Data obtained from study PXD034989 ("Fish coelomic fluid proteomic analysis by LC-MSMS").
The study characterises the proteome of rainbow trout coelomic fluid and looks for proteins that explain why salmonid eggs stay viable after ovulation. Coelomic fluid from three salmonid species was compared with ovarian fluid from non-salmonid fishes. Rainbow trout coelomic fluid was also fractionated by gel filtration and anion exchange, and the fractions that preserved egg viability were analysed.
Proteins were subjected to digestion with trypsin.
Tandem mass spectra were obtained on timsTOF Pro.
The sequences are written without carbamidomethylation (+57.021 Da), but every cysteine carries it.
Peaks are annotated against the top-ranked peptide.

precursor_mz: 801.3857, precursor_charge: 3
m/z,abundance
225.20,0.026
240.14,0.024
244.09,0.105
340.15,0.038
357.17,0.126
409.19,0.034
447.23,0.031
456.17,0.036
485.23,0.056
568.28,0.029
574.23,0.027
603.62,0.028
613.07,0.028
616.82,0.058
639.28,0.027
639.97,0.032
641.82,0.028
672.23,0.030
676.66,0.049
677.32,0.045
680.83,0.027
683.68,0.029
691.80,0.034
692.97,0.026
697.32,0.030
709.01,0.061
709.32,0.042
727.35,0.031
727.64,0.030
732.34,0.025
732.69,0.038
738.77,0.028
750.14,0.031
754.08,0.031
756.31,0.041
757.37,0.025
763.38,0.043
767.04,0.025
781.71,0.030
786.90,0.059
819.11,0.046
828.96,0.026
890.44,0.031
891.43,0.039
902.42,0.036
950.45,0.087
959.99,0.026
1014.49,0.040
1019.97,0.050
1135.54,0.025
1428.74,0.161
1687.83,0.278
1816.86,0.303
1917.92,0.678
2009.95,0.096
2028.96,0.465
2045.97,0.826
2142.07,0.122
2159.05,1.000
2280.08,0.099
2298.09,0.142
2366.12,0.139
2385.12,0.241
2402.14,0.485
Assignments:
890.44: y_7
616.82: y_10++
1428.74: y_12
786.90: y_14++
1687.83: y_15
1816.86: y_16
1917.92: y_17
2045.97: y_18
2159.05: y_19
244.09: b_2
357.17: b_3
485.23: b_4
950.45: y_17-H2O++
2028.96: y_18-NH3
1014.49: y_18-H2O++
1135.54: y_20-H2O++
340.15: b_3-NH3
568.28: b_5-H2O
697.32: b_6-H2O
2402.14: precursor
Top hit: NEIQTEDGSPVKDVTCEQKPK
Probability correct: 90%
PTMs: only the fixed ones
Chemical formula: C99H164N28O39S
Theoretical neutral mass: 2401.1431 Da
Cleavages seen: 9 of 20
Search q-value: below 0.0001
Neutral mass: 2401.135 Da
Order not fixed by the main ion series: N1-E2, G8-S9, P10-V11, K12-V14, T15-K21